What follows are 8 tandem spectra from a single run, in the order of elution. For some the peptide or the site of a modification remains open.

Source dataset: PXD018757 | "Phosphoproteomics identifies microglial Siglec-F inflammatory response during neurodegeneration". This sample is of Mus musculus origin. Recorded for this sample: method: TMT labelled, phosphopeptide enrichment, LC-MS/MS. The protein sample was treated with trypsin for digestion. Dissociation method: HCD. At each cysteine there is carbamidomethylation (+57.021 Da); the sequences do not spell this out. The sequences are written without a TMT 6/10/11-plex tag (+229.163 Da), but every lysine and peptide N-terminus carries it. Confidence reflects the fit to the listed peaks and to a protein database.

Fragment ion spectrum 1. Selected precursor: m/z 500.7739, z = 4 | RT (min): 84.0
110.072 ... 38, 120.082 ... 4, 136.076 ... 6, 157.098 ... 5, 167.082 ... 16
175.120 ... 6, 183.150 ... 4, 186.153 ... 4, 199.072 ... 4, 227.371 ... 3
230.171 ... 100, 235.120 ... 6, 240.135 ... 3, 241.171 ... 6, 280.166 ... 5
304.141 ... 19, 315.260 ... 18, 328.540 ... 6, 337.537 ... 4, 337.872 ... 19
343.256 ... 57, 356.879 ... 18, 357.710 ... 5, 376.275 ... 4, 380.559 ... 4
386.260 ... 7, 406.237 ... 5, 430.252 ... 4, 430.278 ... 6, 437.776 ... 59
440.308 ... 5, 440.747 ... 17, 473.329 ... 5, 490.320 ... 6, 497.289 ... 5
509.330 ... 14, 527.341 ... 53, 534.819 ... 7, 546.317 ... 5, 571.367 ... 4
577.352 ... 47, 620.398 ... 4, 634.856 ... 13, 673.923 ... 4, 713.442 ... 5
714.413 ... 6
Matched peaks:
mz,ion
376.275,y1
490.320,y2
577.352,y3
714.413,y4
357.710,y4++
406.237,y5++
343.256,b1
440.308,b2
527.341,b3
440.747,y6-H3PO4++
497.289,y7-H3PO4++
509.330,b3-H2O
315.260,a1
235.120,internal-PH
110.072,immonium H
230.171,tag ion
Call: LPSPTSPLS[Phospho]PHSNK
P(correct): 0.98
Lower-ranked matches: -
Modified residues: phosphorylation on S9
Precursor mass error: +6.0 ppm
Share of listed intensity explained: 60%
Precursor neutral mass: 1999.066 Da

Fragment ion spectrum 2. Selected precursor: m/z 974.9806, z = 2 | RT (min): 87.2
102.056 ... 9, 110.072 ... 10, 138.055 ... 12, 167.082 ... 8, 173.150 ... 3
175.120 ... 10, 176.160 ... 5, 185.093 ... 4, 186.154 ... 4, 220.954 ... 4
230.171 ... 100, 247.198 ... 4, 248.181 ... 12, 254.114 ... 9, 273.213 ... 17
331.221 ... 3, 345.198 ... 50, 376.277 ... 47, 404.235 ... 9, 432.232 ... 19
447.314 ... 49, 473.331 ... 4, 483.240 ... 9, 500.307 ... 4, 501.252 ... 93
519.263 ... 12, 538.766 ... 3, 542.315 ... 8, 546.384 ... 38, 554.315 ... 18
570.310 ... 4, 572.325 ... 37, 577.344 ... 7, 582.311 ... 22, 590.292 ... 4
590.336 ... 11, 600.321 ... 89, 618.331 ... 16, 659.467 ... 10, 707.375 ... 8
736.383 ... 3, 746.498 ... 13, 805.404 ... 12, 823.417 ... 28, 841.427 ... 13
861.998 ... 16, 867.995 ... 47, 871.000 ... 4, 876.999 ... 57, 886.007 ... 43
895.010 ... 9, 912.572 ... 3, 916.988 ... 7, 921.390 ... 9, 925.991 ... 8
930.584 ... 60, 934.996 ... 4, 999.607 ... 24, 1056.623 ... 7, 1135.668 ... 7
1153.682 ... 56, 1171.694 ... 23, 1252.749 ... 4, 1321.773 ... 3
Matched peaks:
mz,ion
376.277,y1
447.314,y2
546.384,y3
659.467,y4
746.498,y5
930.584,y7
345.198,b1
432.232,b2
912.572,y7-H2O
999.607,y8-H3PO4
500.307,y8-H3PO4++
1056.623,y9-H3PO4
1153.682,y10-H3PO4
577.344,y10-H3PO4++
1252.749,y11-H3PO4
501.252,b3-H3PO4
600.321,b4-H3PO4
921.390,b7-H3PO4
404.235,a2
925.991,precursor-H3PO4++
167.082,internal-PS-H2O
185.093,internal-PS
230.171,tag ion
Call: DSS[Phospho]VPGS[Phospho]PSSIVAK
P(correct): 0.95
Lower-ranked matches: -
Modified residues: phosphorylation on S3 and phosphorylation on S7
Precursor mass error: +5.4 ppm
Share of listed intensity explained: 57%
Precursor neutral mass: 1947.947 Da

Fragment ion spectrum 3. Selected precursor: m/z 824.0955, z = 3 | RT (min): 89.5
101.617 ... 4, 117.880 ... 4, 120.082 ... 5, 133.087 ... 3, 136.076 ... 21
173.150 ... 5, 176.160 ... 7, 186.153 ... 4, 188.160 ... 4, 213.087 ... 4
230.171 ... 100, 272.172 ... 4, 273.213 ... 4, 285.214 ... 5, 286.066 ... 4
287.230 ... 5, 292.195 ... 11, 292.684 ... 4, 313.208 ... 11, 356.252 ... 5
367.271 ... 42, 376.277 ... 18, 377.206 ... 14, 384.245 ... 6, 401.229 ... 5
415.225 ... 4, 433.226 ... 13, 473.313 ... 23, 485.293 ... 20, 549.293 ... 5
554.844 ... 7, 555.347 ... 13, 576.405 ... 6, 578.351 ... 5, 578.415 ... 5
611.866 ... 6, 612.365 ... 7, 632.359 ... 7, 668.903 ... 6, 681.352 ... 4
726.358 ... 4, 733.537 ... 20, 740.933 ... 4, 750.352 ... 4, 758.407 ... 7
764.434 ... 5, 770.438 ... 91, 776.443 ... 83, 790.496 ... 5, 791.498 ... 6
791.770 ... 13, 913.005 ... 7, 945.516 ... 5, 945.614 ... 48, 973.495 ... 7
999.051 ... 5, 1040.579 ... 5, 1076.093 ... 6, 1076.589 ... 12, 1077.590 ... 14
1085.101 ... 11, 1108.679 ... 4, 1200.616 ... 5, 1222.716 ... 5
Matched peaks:
mz,ion
376.277,y1
733.537,y2
367.271,y2++
945.614,y4
473.313,y4++
1108.679,y5
554.844,y5++
1222.716,y6
611.866,y6++
377.206,b1
549.293,b3
384.245,b2-CH4SO
485.293,b3-CH4SO
632.359,b4-CH4SO
120.082,immonium F
136.076,immonium Y
230.171,tag ion
612.365,y6++ 13C
Call: M[Oxidation]ATFGS[Phospho]AGSINYPDKK
P(correct): 0.70
Lower-ranked matches: M[Oxidation]ATFGSAGS[Phospho]INYPDKK [0.20]; another sequence or form [0.10]
The site of the modification is ambiguous.
Precursor neutral mass: 2469.265 Da

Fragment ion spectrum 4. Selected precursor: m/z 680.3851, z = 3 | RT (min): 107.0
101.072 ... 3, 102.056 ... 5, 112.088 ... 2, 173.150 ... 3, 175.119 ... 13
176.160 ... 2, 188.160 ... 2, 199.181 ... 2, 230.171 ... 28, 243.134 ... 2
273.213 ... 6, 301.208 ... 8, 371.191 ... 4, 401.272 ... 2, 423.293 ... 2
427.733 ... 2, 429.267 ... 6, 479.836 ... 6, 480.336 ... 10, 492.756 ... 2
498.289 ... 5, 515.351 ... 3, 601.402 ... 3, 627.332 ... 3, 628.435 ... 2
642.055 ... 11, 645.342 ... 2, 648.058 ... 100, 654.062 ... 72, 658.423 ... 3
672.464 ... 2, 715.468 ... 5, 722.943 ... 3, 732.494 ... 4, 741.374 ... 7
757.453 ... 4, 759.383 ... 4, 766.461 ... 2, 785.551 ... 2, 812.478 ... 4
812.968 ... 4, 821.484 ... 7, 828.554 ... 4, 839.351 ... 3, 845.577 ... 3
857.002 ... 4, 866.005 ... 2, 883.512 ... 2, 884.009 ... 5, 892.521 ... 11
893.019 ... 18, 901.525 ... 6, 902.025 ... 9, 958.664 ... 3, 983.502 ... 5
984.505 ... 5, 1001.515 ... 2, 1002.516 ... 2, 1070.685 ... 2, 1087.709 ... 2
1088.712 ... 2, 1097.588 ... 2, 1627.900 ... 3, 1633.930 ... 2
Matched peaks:
mz,ion
175.119,y1
732.494,y4
845.577,y5
423.293,y5++
958.664,y6
479.836,y6++
1087.709,y7
301.208,b1
429.267,b2
839.351,b5
515.351,y2-NH3
628.435,y3-NH3
715.468,y4-NH3
828.554,y5-NH3
1070.685,y7-NH3
498.289,b3-H3PO4
627.332,b4-H3PO4
741.374,b5-H3PO4
983.502,b7-H3PO4
273.213,a1
401.272,a2
101.072,immonium Q
102.056,immonium E
112.088,immonium R-NH3
230.171,tag ion
984.505,b7-H3PO4 13C
1088.712,y7 13C
Call: AQS[Phospho]ENLELLSLKR
P(correct): 0.99
Lower-ranked matches: -
Modified residues: phosphorylation on S3
Precursor mass error: +5.2 ppm
Share of listed intensity explained: 31%
Precursor neutral mass: 2038.133 Da

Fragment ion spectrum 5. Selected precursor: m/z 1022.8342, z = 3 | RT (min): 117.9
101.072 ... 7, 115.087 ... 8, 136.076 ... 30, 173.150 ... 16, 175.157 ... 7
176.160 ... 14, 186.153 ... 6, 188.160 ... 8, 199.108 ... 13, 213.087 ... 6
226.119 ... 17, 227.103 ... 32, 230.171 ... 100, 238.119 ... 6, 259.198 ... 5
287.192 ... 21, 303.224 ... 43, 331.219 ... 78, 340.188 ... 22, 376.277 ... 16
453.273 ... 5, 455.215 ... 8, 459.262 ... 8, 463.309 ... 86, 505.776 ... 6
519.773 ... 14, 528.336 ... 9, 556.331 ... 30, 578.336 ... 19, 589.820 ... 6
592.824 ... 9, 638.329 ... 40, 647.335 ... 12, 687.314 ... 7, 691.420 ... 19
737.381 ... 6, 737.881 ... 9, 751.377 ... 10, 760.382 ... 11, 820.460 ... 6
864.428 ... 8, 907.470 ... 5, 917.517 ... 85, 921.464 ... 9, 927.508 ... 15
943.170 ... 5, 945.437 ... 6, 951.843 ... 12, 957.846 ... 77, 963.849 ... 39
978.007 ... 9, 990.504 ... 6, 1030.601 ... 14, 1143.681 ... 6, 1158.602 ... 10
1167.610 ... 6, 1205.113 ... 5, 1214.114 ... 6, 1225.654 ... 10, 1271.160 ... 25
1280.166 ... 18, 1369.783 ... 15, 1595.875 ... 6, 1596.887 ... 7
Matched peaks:
mz,ion
376.277,y1
463.309,y2
578.336,y3
691.420,y4
820.460,y5
917.517,y6
459.262,y6++
1030.601,y7
1143.681,y8
1369.783,y10
1595.875,y12
331.219,b1
556.331,b3
519.773,b7-H3PO4++
687.314,b10-H3PO4++
303.224,a1
528.336,a3
340.188,internal-PEL
453.273,internal-PELL
455.215,internal-PELD
101.072,immonium Q
230.171,tag ion
1596.887,y12 13C
Call: TPQPCS[Phospho]RPAS[Phospho]PEPELLPELDSK
P(correct): 0.99
Lower-ranked matches: -
Modified residues: phosphorylation on S6 and phosphorylation on S10
Precursor mass error: +7.2 ppm
Share of listed intensity explained: 52%
Precursor neutral mass: 3065.481 Da

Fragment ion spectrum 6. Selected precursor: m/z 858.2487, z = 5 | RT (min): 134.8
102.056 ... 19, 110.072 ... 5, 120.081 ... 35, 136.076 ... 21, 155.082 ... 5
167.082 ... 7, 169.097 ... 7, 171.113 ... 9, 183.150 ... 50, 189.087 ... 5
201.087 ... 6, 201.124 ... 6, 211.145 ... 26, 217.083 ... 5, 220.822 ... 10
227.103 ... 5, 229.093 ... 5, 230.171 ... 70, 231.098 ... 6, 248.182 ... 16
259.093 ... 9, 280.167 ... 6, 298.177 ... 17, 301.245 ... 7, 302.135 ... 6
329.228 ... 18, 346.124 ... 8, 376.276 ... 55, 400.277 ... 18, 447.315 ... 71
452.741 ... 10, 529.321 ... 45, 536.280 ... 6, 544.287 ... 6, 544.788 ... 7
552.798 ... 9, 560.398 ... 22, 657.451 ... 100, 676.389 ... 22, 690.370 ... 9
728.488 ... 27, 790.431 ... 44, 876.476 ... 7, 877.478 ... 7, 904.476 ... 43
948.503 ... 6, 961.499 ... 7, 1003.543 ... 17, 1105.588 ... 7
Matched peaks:
mz,ion
376.276,y1
447.315,y2
560.398,y3
657.451,y4
329.228,y4++
728.488,y5
400.277,b2
529.321,b3
676.389,b4
790.431,b5
904.476,b6
1003.543,b7
301.245,a1
876.476,a6
169.097,internal-AP
183.150,internal-PL-CO
189.087,internal-TS
201.087,internal-AE
201.124,internal-VT
211.145,internal-PL
217.083,internal-SE
229.093,internal-NN
231.098,internal-ET
259.093,internal-EE
280.167,internal-VTP-H2O
298.177,internal-VTP
302.135,internal-AET
346.124,internal-SEE
102.056,immonium E
120.081,immonium F
230.171,tag ion
877.478,a6 13C
Call: VAEFNNVTPLSEEEVTSVKDMS[Phospho]PSAETEAPLAK
P(correct): 0.25
Lower-ranked matches: VAEFNNVTPLSEEEVTSVKDMSPSAET[Phospho]EAPLAK [0.20]; VAEFNNVT[Phospho]PLSEEEVTSVKDMSPSAETEAPLAK [0.15]; VAEFNNVTPLSEEEVTSVKDMSPS[Phospho]AETEAPLAK [0.10]; another sequence or form [0.30]
The site of the modification is ambiguous.
Precursor neutral mass: 4286.207 Da

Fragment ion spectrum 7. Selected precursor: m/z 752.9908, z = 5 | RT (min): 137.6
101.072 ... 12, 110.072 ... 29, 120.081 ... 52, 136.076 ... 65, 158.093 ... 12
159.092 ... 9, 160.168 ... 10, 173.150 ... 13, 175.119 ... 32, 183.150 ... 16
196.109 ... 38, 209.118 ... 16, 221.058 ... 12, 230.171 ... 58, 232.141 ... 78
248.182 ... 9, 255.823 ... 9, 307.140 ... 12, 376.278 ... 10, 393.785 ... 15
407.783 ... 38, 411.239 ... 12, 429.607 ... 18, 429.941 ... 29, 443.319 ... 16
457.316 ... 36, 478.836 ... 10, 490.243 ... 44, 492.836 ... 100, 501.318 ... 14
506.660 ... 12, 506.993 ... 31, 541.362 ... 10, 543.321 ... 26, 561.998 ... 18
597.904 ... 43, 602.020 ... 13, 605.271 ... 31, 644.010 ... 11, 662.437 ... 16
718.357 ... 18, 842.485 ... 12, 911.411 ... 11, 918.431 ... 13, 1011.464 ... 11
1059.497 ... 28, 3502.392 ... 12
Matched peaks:
mz,ion
175.119,y1
232.141,y2
1059.497,y18++
407.783,b3++
457.316,b4++
492.836,b5++
541.362,b6++
597.904,b7++
158.093,y1-NH3
605.271,y5-H2O
718.357,y12-H2O++
490.243,internal-RGFE
101.072,immonium Q
110.072,immonium H
120.081,immonium F
230.171,tag ion
Call: KVQVAPLQGS[Phospho]PPLSHDDRGFEVIEEFDGR
P(correct): 0.90
Lower-ranked matches: -
Modified residues: phosphorylation on S10
Precursor mass error: +4.0 ppm
Share of listed intensity explained: 54%
Precursor neutral mass: 3759.918 Da

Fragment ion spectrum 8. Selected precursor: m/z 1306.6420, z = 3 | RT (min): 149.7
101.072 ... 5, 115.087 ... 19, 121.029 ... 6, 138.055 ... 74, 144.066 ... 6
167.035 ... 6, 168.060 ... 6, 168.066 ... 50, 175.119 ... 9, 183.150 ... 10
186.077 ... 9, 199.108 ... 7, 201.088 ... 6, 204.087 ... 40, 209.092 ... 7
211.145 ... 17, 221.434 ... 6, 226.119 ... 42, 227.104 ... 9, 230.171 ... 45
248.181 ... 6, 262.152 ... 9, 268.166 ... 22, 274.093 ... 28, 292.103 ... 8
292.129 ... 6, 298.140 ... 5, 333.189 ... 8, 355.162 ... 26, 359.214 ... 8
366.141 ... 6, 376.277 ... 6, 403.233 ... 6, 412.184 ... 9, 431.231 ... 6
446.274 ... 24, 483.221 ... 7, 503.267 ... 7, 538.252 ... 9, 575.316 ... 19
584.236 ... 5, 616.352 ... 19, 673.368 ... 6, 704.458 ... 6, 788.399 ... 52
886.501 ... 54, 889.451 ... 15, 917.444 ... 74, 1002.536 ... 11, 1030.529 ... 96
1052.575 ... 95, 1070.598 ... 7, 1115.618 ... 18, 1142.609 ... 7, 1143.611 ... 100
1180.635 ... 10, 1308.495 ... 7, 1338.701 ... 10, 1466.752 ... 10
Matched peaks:
mz,ion
175.119,y1
262.152,y2
333.189,y3
446.274,y4
575.316,y5
886.501,y8
359.214,b1
503.267,b3
616.352,b4
673.368,b5
788.399,b6
917.444,b7
1030.529,b8
1143.611,b9
1052.575,y10-H3PO4
1180.635,y12-H3PO4
1338.701,y14-H3PO4
1466.752,y16-H3PO4
889.451,a7
1002.536,a8
1115.618,a9
183.150,internal-LP-CO
199.108,internal-PT
201.088,internal-AE
209.092,internal-EP-H2O
211.145,internal-LP
226.119,internal-PQ
227.104,internal-EP
268.166,internal-PLG
292.129,internal-GYA
298.140,internal-AEP
355.162,internal-EPQ
412.184,internal-PQEG
431.231,internal-PLGY
483.221,internal-PQEGA
101.072,immonium Q
230.171,tag ion
Call: EGSLGDELLPLGYAEPEPQEGASAGAPS[Phospho]PTLELASR
P(correct): 0.99
Lower-ranked matches: -
Modified residues: phosphorylation on S28
Precursor mass error: +5.6 ppm
Share of listed intensity explained: 73%
Precursor neutral mass: 3916.904 Da